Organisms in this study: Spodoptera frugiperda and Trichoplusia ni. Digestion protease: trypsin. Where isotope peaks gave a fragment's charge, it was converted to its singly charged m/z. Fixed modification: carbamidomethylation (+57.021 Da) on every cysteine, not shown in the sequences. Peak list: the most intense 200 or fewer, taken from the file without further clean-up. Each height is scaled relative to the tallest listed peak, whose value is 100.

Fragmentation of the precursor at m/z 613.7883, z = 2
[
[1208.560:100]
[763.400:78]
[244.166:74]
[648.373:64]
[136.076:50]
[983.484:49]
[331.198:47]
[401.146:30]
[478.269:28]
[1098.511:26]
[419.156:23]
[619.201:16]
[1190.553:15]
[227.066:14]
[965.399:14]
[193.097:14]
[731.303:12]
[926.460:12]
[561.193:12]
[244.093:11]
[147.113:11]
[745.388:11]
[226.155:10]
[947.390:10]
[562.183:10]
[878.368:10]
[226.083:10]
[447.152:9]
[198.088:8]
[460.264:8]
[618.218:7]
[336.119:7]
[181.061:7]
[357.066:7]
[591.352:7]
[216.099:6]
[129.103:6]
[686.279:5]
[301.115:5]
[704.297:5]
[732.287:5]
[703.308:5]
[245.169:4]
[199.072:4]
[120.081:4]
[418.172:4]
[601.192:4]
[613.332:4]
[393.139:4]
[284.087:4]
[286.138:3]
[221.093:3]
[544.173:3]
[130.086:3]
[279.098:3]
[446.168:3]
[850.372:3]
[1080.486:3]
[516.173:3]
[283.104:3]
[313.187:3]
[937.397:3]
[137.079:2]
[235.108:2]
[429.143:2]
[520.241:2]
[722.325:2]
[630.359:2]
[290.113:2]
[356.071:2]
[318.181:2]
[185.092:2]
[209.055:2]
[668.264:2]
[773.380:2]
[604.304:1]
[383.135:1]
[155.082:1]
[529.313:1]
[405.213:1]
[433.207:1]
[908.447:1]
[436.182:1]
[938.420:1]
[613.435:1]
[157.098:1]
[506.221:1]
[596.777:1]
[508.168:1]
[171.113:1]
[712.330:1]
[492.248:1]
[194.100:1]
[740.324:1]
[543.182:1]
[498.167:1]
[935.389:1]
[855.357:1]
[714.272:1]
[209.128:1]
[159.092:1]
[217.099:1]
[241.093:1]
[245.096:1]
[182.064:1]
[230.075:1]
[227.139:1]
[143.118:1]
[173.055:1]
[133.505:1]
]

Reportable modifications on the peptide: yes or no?
No reportable modification.

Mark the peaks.
147.113 -> y(1), 244.166 -> y(2), 331.198 -> y(3), 478.269 -> y(4), 591.352 -> y(5), 648.373 -> y(6), 763.400 -> y(7), 926.460 -> y(8), 983.484 -> y(9), 492.248 -> y(9) 2+, 1098.511 -> y(10), 244.093 -> b(2), 301.115 -> b(3), 129.103 -> y(1)-H2O, 130.086 -> y(1)-NH3, 226.155 -> y(2)-H2O, 227.139 -> y(2)-NH3, 313.187 -> y(3)-H2O, 630.359 -> y(6)-H2O, 745.388 -> y(7)-H2O, 908.447 -> y(8)-H2O, 226.083 -> b(2)-H2O, 227.066 -> b(2)-NH3, 283.104 -> b(3)-H2O, 284.087 -> b(3)-NH3, 446.168 -> b(4)-H2O, 447.152 -> b(4)-NH3, 561.193 -> b(5)-H2O, 562.183 -> b(5)-NH3, 618.218 -> b(6)-H2O, 619.201 -> b(6)-NH3, 731.303 -> b(7)-H2O, 732.287 -> b(7)-NH3, 878.368 -> b(8)-H2O, 965.399 -> b(9)-H2O, 216.099 -> a(2), 143.118 -> internal GI-CO, 157.098 -> internal SP-CO, 171.113 -> internal GI, 173.055 -> internal DG, 185.092 -> internal SP, 193.097 -> internal GY-CO, 217.099 -> internal FS-H2O, 221.093 -> internal GY, 235.108 -> internal FS, 279.098 -> internal YD, 286.138 -> internal DGI, 318.181 -> internal GIF, 336.119 -> internal DGY, 393.139 -> internal GYDG, 405.213 -> internal GIFS, 433.207 -> internal DGIF, 120.081 -> immonium F, 136.076 -> immonium Y, 137.079 -> immonium Y iso1, 194.100 -> internal GY-CO iso1, 245.096 -> b(2) iso1, 245.169 -> y(2) iso1

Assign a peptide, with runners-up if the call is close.
QDGYDGIFSPK, 99%

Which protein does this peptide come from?
poly(A)-specific ribonuclease (LOC118269600, A0A9R0EKS2, Spodoptera frugiperda), residues 252 to 262 (shared; other genes: 2).